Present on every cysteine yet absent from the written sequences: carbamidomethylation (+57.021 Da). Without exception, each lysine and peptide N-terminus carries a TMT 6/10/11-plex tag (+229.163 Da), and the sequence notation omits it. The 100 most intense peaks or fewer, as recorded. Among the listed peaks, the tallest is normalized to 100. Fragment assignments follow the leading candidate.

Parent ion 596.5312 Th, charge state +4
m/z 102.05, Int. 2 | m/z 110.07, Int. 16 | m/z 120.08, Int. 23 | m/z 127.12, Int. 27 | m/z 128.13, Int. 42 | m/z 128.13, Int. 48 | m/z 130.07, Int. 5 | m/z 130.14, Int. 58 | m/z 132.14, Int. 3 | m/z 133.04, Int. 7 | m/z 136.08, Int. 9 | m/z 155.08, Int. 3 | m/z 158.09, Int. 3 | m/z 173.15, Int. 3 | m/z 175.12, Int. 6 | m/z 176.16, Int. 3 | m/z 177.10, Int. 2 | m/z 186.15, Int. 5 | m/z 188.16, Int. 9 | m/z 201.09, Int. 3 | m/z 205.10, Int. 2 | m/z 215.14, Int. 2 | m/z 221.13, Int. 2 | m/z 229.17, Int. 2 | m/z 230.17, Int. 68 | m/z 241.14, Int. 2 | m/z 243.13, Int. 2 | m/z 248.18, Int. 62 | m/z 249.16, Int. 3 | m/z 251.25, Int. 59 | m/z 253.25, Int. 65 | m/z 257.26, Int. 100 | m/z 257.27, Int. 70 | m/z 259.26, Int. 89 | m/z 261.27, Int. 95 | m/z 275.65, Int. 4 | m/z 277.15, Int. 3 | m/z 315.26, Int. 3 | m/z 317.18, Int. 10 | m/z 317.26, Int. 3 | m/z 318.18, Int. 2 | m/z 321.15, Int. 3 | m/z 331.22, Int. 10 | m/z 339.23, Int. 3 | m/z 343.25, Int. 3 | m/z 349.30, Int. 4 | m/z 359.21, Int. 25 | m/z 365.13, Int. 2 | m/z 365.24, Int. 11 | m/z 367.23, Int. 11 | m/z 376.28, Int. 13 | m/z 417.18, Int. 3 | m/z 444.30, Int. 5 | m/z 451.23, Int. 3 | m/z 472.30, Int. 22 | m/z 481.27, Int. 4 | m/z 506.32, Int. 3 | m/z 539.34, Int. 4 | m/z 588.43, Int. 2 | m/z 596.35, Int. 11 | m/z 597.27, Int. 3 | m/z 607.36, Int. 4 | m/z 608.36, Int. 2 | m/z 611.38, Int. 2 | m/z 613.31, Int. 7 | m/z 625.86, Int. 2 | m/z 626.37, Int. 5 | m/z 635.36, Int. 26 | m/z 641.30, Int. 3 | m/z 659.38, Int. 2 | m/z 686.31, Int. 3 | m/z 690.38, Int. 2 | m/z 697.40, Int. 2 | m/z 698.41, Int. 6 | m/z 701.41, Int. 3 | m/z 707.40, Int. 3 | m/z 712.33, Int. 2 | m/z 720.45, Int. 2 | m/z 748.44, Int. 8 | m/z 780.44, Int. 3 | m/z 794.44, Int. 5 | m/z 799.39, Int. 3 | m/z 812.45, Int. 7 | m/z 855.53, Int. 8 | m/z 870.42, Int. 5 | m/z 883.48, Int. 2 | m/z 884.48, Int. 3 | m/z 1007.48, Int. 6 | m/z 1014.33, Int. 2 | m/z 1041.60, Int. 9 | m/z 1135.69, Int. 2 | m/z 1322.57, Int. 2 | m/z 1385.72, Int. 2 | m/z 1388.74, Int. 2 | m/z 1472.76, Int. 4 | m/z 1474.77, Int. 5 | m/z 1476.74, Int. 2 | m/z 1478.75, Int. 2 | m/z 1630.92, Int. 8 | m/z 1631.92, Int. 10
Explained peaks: 175.12 is y1, 686.31 is y5, 799.39 is y6, 870.42 is y7, 1007.48 is y8, 367.23 is b1, 481.27 is b2, 241.14 is b2^2, 641.30 is b3, 321.15 is b3^2, 712.33 is b4, 158.09 is y1-17, 339.23 is a1, 613.31 is a3, 110.07 is immonium H, 120.08 is immonium F, 133.04 is immonium C(cam), 230.17 is tag ion, 127.12 is reporter ion, 128.13 is reporter ion, 128.13 is reporter ion, 130.14 is reporter ion
Peptide call: HNCATFPGFDHALCFGFR (confidence 0.90)
Monoisotopic mass: 2382.0989 Da
Mass error: -1.4 ppm
Share of listed intensity explained: 28%
Bond coverage: 9 of 17
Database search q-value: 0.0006
Species: Mytilus galloprovincialis
Precursor neutral mass: 2382.096 Da
Residues whose order the peaks leave open: T5-D10, C14-F17

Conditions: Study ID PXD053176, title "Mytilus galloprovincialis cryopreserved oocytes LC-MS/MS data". Sampled organism(s): Mytilus galloprovincialis. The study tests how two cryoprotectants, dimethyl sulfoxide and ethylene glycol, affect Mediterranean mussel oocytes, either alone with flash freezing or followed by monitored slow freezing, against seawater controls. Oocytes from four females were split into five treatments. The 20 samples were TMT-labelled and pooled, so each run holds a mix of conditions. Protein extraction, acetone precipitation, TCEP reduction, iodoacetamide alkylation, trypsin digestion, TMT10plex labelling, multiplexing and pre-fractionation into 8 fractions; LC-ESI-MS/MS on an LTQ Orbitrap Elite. Recorded for this sample: material: oocytes; multiplexed conditions: seawater control, DMSO 1.5 M, ethylene glycol 1.5 M, each cryoprotectant with flash freezing or monitored slow freezing; fraction: 8. The sample was digested using trypsin. Acquisition instrument: LTQ Orbitrap Elite.